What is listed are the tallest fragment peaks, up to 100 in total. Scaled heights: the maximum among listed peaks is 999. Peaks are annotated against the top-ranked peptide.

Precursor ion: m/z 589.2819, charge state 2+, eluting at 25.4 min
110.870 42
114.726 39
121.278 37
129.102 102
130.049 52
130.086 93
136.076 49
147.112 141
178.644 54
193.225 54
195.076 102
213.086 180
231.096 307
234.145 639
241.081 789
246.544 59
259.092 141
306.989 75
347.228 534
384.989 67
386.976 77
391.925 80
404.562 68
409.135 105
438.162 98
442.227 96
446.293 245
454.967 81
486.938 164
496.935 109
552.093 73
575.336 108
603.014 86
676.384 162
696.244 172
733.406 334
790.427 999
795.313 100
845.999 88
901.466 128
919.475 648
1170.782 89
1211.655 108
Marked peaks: {"147.112": "y1", "234.145": "y2", "347.228": "y3", "446.293": "y4", "575.336": "y5", "676.384": "y6", "733.406": "y7", "790.427": "y8", "919.475": "y9", "259.092": "b2", "129.102": "y1-H2O", "130.086": "y1-NH3", "901.466": "y9-H2O", "241.081": "b2-H2O", "231.096": "a2"}
ID: EEEGGTEVLSK, probability 99%
Modifications: none; Formula: C48H80N12O22; Monoisotopic mass: 1176.5510 Da; Error: -1.5 ppm; Backbone bonds with an ion: 9 of 10; Protein: tRNA-dihydrouridine(16/17) synthase [NAD(P)(+)]-like (DUS1L, Q6P1R4); Species: Homo sapiens; Precursor neutral mass: 1176.549 Da; Order not shown by the fragments: none

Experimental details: The analysed material came from Homo sapiens. Precursors were fragmented using HCD.